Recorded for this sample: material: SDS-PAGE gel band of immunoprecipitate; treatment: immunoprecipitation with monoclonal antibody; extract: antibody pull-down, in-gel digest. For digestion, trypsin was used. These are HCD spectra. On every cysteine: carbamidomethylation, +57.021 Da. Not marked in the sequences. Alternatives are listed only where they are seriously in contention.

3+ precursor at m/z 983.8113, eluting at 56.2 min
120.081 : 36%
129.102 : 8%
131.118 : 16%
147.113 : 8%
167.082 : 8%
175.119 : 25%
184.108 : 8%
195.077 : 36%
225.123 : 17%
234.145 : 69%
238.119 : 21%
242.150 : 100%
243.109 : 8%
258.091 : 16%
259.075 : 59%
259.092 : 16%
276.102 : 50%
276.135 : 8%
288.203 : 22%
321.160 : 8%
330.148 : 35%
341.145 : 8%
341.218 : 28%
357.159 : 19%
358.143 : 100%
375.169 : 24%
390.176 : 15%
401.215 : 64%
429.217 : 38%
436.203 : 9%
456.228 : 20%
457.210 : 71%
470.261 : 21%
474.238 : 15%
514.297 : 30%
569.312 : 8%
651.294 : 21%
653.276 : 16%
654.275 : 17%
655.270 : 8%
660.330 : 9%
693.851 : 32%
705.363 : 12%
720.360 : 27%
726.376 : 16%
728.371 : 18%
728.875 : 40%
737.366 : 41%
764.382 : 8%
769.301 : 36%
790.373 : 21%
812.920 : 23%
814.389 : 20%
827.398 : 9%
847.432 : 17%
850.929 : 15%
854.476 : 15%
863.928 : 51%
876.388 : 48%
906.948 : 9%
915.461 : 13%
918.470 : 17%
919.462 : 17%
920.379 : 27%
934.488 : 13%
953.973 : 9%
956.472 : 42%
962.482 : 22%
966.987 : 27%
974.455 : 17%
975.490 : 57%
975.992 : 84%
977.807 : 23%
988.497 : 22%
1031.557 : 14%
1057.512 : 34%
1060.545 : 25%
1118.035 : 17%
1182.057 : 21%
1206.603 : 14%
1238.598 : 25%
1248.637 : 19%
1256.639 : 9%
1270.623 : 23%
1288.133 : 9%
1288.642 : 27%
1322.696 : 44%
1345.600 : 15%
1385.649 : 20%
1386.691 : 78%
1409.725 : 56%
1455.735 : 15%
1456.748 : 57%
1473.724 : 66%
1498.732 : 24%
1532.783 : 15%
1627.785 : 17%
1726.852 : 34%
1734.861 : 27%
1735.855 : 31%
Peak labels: {"imm. F": 120.081, "y1": 175.119, "b2-H2O": 258.091, "b2-NH3": 259.075, "b2": 276.102, "b3-H2O": 357.159, "b3-NH3": 358.143, "b3": 375.169, "int(FQN)": 390.176, "y3": 401.215, "b4-H2O": 456.228, "b4-NH3": 457.210, "b4": 474.238, "y4": 514.297, "b5-H2O": 569.312, "y11++": 693.851, "y12-CH4SO++": 705.363, "y6-CH4SO": 726.376, "y12++": 737.366, "y6": 790.373, "b7-H2O": 827.398, "y14++": 850.929, "y7-CH4SO": 854.476, "y7": 918.470, "p-CH4SO+++": 962.482, "b8": 974.455, "p-H2O+++": 977.807, "y16++": 988.497, "y8": 1031.557, "y19++": 1182.057, "y20-CH4SO++": 1206.603, "y20++": 1238.598, "y21++": 1288.133, "y11-CH4SO": 1322.696, "b11-H2O": 1345.600, "y11": 1386.691, "y12-CH4SO": 1409.725, "y12": 1473.724}
Putative peptide: QM[Oxidation]VVLEEEFQNISPEELKM[Oxidation]ELPER
Reliability: near certain
Next best: none
Elemental formula: C127H205N31O45S2 | Intensity explained: 43% | Cleavages seen: 14 of 23 | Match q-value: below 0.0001 | Protein match: Glia maturation factor gamma (GMFG, O60234) | Protein's organism: Homo sapiens | Neutral mass: 2948.412 Da | Residues whose order the peaks leave open: Q1-M2, F9-Q10, N11-I12, P14-E16, M19-E20, P22-E23